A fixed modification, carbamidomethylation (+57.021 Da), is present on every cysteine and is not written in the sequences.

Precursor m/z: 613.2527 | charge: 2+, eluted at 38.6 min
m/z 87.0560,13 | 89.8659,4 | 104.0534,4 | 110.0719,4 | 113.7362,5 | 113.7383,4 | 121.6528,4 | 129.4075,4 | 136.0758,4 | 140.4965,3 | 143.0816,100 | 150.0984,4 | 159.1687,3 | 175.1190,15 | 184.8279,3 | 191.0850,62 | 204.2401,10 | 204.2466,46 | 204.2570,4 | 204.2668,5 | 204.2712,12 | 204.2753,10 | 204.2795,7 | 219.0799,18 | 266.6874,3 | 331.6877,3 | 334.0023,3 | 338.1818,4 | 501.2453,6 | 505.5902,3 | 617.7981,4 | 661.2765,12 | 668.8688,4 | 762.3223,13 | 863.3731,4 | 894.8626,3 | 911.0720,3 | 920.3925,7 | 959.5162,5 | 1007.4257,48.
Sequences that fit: {"SMSGTTCYYR": 0.99}
Molecular formula: C50H76N14O18S2 | Theoretical neutral mass: 1224.4903 Da | Cleavages seen: 8 of 9
Assigned peaks: 104.0534 [Imm-M], 136.0758 [Imm-Y], 175.1190 [y1], 191.0850 [a2], 219.0799 [b2], 338.1818 [y2], 501.2453 [y3], 661.2765 [y4], 762.3223 [y5], 863.3731 [y6], 920.3925 [y7], 1007.4257 [y8]

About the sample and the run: The digesting enzyme was trypsin. Recorded on Q Exactive.